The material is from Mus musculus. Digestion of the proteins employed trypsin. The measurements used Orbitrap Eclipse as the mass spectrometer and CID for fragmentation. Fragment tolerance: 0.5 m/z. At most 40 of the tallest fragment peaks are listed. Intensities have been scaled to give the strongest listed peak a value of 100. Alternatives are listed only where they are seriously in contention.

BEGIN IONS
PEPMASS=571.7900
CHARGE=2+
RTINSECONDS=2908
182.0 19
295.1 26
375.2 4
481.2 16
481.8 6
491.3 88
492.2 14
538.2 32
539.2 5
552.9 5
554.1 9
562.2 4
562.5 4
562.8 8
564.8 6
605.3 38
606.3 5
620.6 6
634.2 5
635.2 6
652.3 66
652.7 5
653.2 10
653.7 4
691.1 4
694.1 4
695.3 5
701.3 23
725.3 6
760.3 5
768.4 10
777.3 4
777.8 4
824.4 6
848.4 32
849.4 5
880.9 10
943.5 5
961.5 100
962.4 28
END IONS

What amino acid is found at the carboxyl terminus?
Y, tyrosine.

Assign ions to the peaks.
182.0 y1 +Y; 295.1 y2 +I; 491.3 y4 +PV; 605.3 y5 +N; 768.4 y6 +Y; 375.2 b4; 538.2 b5 +Y; 652.3 b6 +N; 848.4 b8 +PV; 961.5 b9 +I; 634.2 b6-H2O; 635.2 b6-NH3; 943.5 b9-H2O; 562.8 parent-H2O++; 492.2 y4 isotope; 539.2 b5 isotope; 606.3 y5 isotope; 849.4 b8 isotope; 962.4 b9 isotope

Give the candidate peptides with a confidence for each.
SSSIYNPVIY (secure)

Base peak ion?
Peak m/z 961.5 -> b9: the first 9 residues (SSSIYNPVI), charge 1+.

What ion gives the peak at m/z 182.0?
m/z 182.0 is labelled y1, which refers to the last residue (Y), charge 1+.